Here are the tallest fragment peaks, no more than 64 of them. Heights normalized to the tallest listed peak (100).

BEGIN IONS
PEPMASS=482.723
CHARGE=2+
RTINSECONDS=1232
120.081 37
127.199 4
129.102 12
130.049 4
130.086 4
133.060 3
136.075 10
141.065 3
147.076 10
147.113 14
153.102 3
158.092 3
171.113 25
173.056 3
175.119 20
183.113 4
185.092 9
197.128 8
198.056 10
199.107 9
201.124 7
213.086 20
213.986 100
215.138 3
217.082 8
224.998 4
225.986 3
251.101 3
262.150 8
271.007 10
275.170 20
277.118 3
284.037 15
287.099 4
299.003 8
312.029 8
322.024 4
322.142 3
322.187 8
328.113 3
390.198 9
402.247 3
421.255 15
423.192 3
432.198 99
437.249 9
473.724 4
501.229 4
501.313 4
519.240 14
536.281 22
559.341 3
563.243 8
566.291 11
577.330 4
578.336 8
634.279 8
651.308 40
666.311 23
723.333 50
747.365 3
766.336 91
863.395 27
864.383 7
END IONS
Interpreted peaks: 175.12 [y1] | 322.19 [y2] | 421.26 [y3] | 536.28 [y4] | 651.31 [y5] | 766.34 [y6] | 863.40 [y7] | 432.20 [y7(2+)] | 199.11 [b2] | 158.09 [y1-NH3] | 634.28 [y5-NH3] | 423.19 [y7-H2O(2+)] | 171.11 [a2] | 185.09 [int. PD-CO] | 213.09 [int. PD] | 328.11 [int. PDD] | 120.08 [F immonium]
Call: TPDDDVFR (99%)
Molecular formula: C41H61N11O16
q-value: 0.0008
Protein's organism: Stylophora pistillata
Measured neutral mass: 963.431 Da

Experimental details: The sample was digested using trypsin. Fragmentation: HCD.